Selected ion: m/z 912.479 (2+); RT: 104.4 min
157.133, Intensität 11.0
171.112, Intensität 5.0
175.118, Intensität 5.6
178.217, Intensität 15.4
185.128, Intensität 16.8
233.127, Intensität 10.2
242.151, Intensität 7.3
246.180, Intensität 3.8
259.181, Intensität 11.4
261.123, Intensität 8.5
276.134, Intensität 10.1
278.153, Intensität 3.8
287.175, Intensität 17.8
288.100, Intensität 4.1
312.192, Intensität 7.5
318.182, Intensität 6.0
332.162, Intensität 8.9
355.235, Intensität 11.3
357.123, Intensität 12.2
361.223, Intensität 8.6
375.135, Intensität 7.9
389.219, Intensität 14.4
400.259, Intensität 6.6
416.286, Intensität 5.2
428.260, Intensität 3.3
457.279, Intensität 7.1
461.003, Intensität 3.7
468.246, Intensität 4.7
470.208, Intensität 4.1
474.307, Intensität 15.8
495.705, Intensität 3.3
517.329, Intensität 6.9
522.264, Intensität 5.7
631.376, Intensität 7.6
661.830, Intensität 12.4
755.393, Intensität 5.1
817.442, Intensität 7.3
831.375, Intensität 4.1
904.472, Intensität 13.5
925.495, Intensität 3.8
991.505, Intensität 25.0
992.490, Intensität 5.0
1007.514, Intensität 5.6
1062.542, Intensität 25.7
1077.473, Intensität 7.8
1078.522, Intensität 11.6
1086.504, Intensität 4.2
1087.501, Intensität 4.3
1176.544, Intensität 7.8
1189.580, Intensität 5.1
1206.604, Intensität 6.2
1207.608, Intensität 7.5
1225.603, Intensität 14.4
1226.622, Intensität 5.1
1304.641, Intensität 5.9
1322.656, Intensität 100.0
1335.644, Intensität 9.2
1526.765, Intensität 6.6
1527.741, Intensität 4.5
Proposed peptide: ALLGFPYASSGENTGIVK (high)
Intensity explained: 53%; Protein: Protein sel-1 homolog 3 (SEL1L3, Q68CR1); Position in protein: 248-265; Species: Homo sapiens; Termini: one end was not made by the enzyme; Residues whose order the peaks leave open: A1-L2, L3-G4, G11-E12, G15-I16, V17-K18
Peak labels: 157.133: a2; 171.112: LG internal; 185.128: b2; 233.127: PY-CO internal; 246.180: y2; 261.123: PY internal; 318.182: LGF internal; 332.162: PYA internal; 355.235: b4; 416.286: y4; 517.329: y5; 631.376: y6; 661.830: y13++; 817.442: y8; 904.472: y9; 991.505: y10; 1007.514: b10; 1062.542: y11; 1225.603: y12; 1304.641: y13-H2O; 1322.656: y13

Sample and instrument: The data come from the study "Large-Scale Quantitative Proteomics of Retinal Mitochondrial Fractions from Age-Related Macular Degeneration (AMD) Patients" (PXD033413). Organism of origin: Homo sapiens. The sample: material: retinal pigment epithelium, organelle-enriched fraction; clinical group: early AMD (Minnesota Grading System stage 2). Digest: trypsin. Analysis was carried out on Orbitrap Fusion Lumos.